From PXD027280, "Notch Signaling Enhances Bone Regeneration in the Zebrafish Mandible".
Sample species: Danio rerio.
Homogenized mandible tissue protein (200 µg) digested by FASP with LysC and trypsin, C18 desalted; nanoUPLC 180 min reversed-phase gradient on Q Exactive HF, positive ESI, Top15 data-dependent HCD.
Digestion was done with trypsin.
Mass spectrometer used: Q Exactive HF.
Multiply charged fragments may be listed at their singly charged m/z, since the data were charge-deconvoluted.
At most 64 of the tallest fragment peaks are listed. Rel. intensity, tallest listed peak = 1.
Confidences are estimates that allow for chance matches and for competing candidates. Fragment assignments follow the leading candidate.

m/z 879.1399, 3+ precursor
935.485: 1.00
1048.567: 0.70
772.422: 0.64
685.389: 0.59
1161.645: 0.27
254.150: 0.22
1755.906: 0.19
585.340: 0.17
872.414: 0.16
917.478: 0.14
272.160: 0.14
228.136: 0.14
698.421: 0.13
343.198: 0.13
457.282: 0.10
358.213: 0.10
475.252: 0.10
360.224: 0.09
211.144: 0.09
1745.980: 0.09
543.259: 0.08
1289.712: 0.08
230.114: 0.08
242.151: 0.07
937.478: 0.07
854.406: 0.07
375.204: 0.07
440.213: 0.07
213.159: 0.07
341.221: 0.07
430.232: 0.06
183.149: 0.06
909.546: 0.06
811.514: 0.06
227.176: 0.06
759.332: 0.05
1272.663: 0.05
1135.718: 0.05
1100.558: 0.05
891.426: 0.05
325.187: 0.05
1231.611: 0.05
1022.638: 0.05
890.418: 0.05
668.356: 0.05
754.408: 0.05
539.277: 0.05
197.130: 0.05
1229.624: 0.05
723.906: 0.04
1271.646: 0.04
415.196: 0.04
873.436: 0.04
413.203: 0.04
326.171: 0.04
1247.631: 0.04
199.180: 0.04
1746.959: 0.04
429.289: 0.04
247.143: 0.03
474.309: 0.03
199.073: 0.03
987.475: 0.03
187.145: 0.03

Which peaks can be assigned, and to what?
360.224,y3 +NVK
475.252,y4 +D
685.389,y6 +PL
772.422,y7 +S
935.485,y8 +Y
1048.567,y9 +L
1161.645,y10 +L
1289.712,y11 +Q
1745.980,y15
272.160,b3 +GTI
343.198,b4 +A
430.232,b5 +S
890.418,b9
987.475,b10 +P
1100.558,b11 +L
1247.631,b12 +F
668.356,y6-NH3
754.408,y7-H2O
917.478,y8-H2O
254.150,b3-H2O
325.187,b4-H2O
543.259,b6-H2O
759.332,b8-H2O
872.414,b9-H2O
1229.624,b12-H2O
183.149,int. IP-CO
199.180,int. LL-CO
211.144,int. IP
227.176,int. LL
228.136,int. VQ
242.151,int. QL
247.143,int. FV
326.171,int. PLD
341.221,int. VQL
358.213,int. PLF
375.204,int. FVQ
413.203,int. SPLD
440.213,int. PLDN
457.282,int. PLFV
585.340,int. PLFVQ
698.421,int. PLFVQL
891.426,b9 M+1

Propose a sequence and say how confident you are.
GTIASMDTIPLFVQLLYSPLDNVK (high, 99%)

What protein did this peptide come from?
Junction plakoglobin a (jupa, Q9PVF7), residues 566 to 589.

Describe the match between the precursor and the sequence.
Using the theoretical m/z of 879.1399, one obtains an error of 0.0 ppm.

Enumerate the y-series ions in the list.
y3, y4, y6, y7, y8, y9, y10, y11 and y15.